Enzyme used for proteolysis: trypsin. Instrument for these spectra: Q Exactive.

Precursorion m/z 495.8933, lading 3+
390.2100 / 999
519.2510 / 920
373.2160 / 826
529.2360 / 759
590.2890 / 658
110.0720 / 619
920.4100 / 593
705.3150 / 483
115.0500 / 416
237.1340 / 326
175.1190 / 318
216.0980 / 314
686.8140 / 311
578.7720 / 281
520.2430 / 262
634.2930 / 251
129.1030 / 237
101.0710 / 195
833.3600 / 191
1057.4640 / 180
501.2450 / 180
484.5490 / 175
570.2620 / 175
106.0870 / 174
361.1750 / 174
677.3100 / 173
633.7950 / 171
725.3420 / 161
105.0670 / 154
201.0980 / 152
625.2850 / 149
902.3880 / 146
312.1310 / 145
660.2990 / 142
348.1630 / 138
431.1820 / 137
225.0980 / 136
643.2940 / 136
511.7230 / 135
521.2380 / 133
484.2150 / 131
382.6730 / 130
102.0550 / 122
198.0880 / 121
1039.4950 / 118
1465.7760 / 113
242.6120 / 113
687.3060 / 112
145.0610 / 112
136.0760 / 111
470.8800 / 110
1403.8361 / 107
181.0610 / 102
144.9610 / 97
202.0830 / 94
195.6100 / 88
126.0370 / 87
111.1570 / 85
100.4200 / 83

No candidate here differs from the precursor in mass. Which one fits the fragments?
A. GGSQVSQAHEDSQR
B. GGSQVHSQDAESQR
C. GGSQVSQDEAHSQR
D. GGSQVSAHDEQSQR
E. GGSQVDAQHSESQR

B, sequence GGSQVHSQDAESQR. Per candidate, the matched b and y ions number 8 for A, 13 for B, 8 for C, 8 for D and 10 for E.

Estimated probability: 99%
Labelled peaks:
175.1190,y(1)
390.2100,y(3)
195.6100,y(3)^2
519.2510,y(4)
590.2890,y(5)
705.3150,y(6)
920.4100,y(8)
1057.4640,y(9)
529.2360,y(9)^2
578.7720,y(10)^2
115.0500,b(2)
202.0830,b(3)
484.2150,b(10)^2
501.2450,y(4)-18
687.3060,y(6)-18
902.3880,y(8)-18
570.2620,y(10)-17^2
633.7950,y(11)-18^2
634.2930,y(11)-17^2
677.3100,y(12)-18^2
312.1310,b(4)-18
382.6730,b(8)-17^2
145.0610,int GS
198.0880,int SQ-18
216.0980,int SQ
225.0980,int HS
237.1340,int VH
101.0710,immonium Q
102.0550,immonium E
110.0720,immonium H